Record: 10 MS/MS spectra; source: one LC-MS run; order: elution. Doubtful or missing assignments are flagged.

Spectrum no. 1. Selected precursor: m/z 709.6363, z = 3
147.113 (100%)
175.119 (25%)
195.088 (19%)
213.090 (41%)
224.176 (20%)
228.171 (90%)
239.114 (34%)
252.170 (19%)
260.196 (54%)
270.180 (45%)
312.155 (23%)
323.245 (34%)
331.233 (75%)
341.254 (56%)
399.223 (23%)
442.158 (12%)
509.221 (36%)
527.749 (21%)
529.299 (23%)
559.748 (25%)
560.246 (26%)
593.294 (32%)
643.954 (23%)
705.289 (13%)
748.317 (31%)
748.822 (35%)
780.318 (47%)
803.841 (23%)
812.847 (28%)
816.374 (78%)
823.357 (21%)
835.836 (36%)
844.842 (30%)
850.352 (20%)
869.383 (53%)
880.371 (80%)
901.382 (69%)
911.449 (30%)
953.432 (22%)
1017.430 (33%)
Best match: VKLES(ph)QEDTHGDDM(ox)DALK 90%
Modifications: phosphorylation on S5 and oxidation on M14; Formula: C83H136N23O38PS; Mass error: -0.2 ppm; Matched intensity: 67%; Taxon: Dreissena polymorpha; Residues whose order the peaks leave open: V1-K2, E4-D8, M14-D15
Interpreted peaks:
y1 147.113
int HG 195.088
b2 228.171
int TH 239.114
y2 260.196
b3-H2O 323.245
y3 331.233
b3 341.254
y9++ 509.221
y5-CH4SO 529.299
y10++ 559.748
y10++ M+1 560.246
y5 593.294
y14-H3PO4++ 780.318
y8-CH4SO 816.374
y7 823.357
y15-H3PO4++ 844.842
y8 880.371
y16-H3PO4++ 901.382
b8-H3PO4 911.449
y9-CH4SO 953.432
y9 1017.430

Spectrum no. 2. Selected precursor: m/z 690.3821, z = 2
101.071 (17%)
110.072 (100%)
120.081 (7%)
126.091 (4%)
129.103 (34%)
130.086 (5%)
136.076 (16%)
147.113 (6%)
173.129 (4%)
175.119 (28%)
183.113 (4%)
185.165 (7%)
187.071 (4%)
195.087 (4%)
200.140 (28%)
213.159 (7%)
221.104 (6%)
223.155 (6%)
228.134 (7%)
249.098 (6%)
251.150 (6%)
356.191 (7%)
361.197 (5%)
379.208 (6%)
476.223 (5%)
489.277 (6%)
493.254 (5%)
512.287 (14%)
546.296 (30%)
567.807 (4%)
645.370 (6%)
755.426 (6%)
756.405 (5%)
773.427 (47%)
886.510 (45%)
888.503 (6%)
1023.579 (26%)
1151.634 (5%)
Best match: NLQHLQVGTNVR with an M+1 precursor 99%
Modifications: none; Formula: C58H99N21O18; Matched intensity: 76%; Taxon: Dreissena polymorpha; Residues whose order the peaks leave open: N1-L2, T9-V11
Interpreted peaks:
Imm-Q 101.071
Imm-H 110.072
y1 175.119
a2 200.140
int HL-CO 223.155
b2 228.134
int HL 251.150
b3 356.191
int LQH 379.208
b4-NH3 476.223
y4 489.277
b4 493.254
y9++ 512.287
y5 546.296
y10-NH3++ 567.807
y6 645.370
y7-H2O 755.426
y7-NH3 756.405
y7 773.427
y8 886.510
y9 1023.579
y10 1151.634

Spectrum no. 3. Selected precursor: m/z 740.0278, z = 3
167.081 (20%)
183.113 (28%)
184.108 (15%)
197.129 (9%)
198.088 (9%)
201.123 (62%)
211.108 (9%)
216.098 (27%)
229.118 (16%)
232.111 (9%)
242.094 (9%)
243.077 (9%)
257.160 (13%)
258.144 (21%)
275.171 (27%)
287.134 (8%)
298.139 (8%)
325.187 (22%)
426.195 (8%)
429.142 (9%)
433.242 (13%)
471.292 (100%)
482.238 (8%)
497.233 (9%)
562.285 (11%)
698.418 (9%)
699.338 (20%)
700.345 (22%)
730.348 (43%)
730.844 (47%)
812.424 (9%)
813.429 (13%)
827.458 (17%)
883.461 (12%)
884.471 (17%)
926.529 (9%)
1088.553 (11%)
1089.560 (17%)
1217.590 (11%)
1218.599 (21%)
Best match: EVSQAESSDKC(cam)AVENIPVQK 40%; else other 60%
Interpreted peaks:
a2 201.123
b2-H2O 211.108
b2 229.118
y2-H2O 257.160
y2-NH3 258.144
y2 275.171
int SQA 287.134
b3-H2O 298.139
int NIP 325.187
b4-H2O 426.195
y4 471.292
b5-H2O 497.233
y6 698.418
y7 827.458
y8 926.529

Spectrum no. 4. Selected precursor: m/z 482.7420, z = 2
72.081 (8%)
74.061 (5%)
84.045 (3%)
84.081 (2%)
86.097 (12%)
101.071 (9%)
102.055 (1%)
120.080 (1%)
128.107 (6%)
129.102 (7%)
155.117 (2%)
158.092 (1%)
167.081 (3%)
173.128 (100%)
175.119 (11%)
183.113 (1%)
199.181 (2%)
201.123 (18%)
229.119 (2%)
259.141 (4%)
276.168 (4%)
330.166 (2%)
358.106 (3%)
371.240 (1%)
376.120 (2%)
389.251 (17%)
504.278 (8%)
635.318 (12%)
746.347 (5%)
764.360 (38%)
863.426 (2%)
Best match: TVEMDITR 50%; else TVEMDLTR 50%
Mass alone cannot separate the I and L versions.
Interpreted peaks (top candidate):
Imm-V 72.081
a1 74.061
Imm-E-H2O 84.045
Imm-L/I 86.097
Imm-E 102.055
y1-NH3 158.092
a2 173.128
y1 175.119
b2-H2O 183.113
b2 201.123
int VE 229.119
y2-NH3 259.141
y2 276.168
b3 330.166
int EMD-H2O 358.106
y3-H2O 371.240
int EMD 376.120
y3 389.251
y4 504.278
y5 635.318
y6-H2O 746.347
y6 764.360
y7 863.426

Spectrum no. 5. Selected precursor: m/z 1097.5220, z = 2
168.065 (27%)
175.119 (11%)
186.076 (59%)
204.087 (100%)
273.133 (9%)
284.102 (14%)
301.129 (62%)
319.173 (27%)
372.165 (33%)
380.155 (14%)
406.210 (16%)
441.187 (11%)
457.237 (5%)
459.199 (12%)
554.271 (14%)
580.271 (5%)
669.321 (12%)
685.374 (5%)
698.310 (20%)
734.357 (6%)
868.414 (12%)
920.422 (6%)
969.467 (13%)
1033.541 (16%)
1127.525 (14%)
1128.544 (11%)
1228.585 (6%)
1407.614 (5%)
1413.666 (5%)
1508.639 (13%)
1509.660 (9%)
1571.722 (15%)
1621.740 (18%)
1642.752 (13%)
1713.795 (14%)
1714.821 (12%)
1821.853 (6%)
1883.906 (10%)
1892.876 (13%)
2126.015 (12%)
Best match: YHASILTNN(deam)EEWEQAC(cam)VK with an M+1 precursor 45%; else YHASILTN(deam)NEEWEQAC(cam)VK with an M+1 precursor 40%; else other 15%
Taxon: Dreissena polymorpha
Interpreted peaks (top candidate):
a2 273.133
b2 301.129
b3 372.165
y3 406.210
b4-H2O 441.187
b4 459.199
b5-H2O 554.271
b6 685.374
y6 734.357
y7 920.422
y12 1508.639
y13 1621.740
y15 1821.853
y16 1892.876

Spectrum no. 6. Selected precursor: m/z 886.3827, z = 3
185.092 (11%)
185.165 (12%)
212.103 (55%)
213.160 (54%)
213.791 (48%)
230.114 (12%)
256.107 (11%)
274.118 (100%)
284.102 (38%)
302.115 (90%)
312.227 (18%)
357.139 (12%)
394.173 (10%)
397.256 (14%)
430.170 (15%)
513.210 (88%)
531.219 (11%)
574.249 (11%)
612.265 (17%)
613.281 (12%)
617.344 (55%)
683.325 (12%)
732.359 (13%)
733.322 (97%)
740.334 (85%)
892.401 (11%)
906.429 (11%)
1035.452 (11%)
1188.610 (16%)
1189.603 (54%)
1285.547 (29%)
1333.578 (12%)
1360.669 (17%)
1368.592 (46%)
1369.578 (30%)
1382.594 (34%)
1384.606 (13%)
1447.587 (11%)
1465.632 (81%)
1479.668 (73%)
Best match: DWQTVTSEC(cam)APPSYEC(pam)DGYHLK 90%
Modifications: carbamidomethylation on C9 and propionamide on C16; Formula: C115H165N29O40S2; Mass error: +2.0 ppm; Matched intensity: 56%; Residues whose order the peaks leave open: D1-W2, V5-A10, S13-Y14, G18-Y19, H20-K22
Interpreted peaks:
int PS 185.092
int QT-H2O 212.103
int QT 230.114
a2 274.118
b2-H2O 284.102
b2 302.115
y3 397.256
b3 430.170
b4-H2O 513.210
b4 531.219
int PPSYE 574.249
y5 617.344
y6 732.359
y12++ 740.334
y7 906.429
y8 1035.452
y10 1285.547
y11 1382.594
y12 1479.668

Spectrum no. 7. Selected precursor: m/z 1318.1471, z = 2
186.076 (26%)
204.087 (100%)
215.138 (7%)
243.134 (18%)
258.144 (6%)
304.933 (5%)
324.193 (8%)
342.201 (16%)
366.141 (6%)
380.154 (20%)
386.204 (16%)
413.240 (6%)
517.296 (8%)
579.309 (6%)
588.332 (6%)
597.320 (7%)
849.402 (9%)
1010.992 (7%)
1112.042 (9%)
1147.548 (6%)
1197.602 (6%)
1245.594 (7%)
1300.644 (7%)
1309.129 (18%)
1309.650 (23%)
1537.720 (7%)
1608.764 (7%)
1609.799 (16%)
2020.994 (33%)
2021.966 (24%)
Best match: none found

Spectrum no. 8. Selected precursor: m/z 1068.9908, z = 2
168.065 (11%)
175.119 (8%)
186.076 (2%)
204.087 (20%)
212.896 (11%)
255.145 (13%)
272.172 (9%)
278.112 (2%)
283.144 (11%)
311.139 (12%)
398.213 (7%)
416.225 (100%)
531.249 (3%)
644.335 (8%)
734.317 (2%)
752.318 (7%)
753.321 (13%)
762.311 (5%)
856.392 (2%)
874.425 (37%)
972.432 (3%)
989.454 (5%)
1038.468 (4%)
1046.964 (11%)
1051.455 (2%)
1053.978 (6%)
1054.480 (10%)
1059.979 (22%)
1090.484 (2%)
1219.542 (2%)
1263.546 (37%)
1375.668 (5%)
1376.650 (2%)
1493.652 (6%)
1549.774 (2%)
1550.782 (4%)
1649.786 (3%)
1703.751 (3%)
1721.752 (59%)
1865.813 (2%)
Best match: FYVNSEATLTDTELDGSPR + a sodium ion in place of a proton (+21.982 Da) (site open) 90%
Taxon: Dreissena polymorpha
Interpreted peaks:
y1 175.119
y2-NH3 255.145
y2 272.172
a2 283.144
b2 311.139
y4-H2O 398.213
y4 416.225
y5 531.249
y6 644.335
b6 762.311
y8 874.425
y9-NH3 972.432
y9 989.454
prec-H2O++ 1059.979
b11 1263.546
y13 1375.668
b13 1493.652
b15-H2O 1703.751
b15 1721.752
b17 1865.813

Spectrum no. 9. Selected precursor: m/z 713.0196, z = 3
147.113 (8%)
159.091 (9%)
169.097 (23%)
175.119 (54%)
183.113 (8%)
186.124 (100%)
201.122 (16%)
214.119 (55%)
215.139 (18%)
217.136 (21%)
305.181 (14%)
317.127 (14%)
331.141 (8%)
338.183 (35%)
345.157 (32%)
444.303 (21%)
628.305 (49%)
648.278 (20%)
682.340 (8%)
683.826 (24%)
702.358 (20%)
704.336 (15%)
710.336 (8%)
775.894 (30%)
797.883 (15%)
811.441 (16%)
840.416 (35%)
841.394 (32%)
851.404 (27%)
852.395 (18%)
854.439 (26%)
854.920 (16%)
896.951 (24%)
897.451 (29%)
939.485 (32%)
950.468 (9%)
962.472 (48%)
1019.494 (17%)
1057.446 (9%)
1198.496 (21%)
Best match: VC(cam)GLLLDGHSLVFQNTGER with a sodium ion in place of a proton (+21.982 Da) (unlocalised) 90%
Taxon: Dreissena polymorpha
Interpreted peaks:
y1 175.119
b3 317.127
int C(cam)GL 331.141
int HSL 338.183
y6 704.336
y14++ 797.883
y7 851.404
y15++ 854.439
y17++ 939.485
y8 950.468
y18++ 1019.494

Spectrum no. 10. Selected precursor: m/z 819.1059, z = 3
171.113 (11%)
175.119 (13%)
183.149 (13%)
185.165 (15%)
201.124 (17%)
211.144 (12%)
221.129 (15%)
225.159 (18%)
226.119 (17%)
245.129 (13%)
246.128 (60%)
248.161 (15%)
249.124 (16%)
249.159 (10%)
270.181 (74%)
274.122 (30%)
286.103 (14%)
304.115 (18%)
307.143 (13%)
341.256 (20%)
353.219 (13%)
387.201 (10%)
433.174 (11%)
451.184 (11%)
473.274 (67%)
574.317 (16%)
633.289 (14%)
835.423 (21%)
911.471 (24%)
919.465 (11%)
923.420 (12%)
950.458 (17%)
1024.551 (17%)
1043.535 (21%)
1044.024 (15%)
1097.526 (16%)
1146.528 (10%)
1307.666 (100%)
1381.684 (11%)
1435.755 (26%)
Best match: VGLVTFSDTVKPIFDFNTPQTK with an M+1 precursor 99%
Modifications: none; Formula: C114H176N26O34; Matched intensity: 61%; Taxon: Dreissena polymorpha; Residues whose order the peaks leave open: V1-L3, T5-F6, S7-V10, P12-I13, F16-N17, P19-Q20, T21-K22
Interpreted peaks:
int GL 171.113
int PI-CO 183.149
int VT 201.124
int PI 211.144
int TF-CO 221.129
int PQ 226.119
y2 248.161
int TF 249.124
b3 270.181
int SDT-H2O 286.103
int SDT 304.115
int TFSD 451.184
y4 473.274
y5 574.317
y7 835.423
y16++ 919.465
y8 950.458
y18++ 1043.535
y9 1097.526
y11 1307.666
y12 1435.755

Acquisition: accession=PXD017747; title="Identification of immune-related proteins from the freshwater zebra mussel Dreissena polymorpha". Organism: Dreissena polymorpha. Peptides were produced with trypsin as the protease. Recorded on Q Exactive HF.